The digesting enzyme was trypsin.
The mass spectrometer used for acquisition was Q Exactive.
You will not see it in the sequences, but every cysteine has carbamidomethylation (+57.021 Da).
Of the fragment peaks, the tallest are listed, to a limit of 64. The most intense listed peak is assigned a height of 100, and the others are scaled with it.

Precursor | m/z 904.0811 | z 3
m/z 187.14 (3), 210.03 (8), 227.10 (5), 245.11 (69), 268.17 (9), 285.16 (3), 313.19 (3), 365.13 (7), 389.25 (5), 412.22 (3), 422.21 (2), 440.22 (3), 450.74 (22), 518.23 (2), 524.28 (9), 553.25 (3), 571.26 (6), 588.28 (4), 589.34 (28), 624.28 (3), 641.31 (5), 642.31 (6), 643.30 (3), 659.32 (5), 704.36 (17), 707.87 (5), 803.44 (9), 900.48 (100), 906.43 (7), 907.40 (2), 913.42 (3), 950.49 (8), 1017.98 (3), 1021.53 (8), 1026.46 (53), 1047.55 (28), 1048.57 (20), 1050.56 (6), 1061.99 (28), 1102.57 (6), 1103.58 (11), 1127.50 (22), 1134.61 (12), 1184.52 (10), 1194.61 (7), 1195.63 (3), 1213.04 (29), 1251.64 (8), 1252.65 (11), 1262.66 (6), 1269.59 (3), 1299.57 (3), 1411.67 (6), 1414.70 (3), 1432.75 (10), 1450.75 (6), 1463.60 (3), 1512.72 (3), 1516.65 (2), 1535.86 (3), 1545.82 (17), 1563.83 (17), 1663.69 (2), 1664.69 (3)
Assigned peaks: {"389.25": "y3", "589.34": "y5", "704.36": "y6", "900.48": "y8", "450.74": "y8(2+)", "1047.55": "y9", "524.28": "y9(2+)", "1194.61": "y10", "1251.64": "y11", "1411.67": "y12", "1512.72": "y13", "1026.46": "y18(2+)", "1061.99": "y19(2+)", "1127.50": "y20(2+)", "1184.52": "y21(2+)", "1213.04": "y22(2+)", "1269.59": "y23(2+)", "588.28": "b6", "659.32": "b7", "907.40": "b9", "1299.57": "b13", "1663.69": "b16", "268.17": "b3-18", "440.22": "b5-17", "571.26": "b6-17", "641.31": "b7-18", "285.16": "int(IGN)", "365.13": "int(CGF)", "1252.65": "y11 M+1", "1664.69": "b16 M+1"}
Assignment: ATIGNMAPEYGATCGFFPVDAETIR with a sodium ion in place of a proton (+21.982 Da) (unlocalised), probability 90%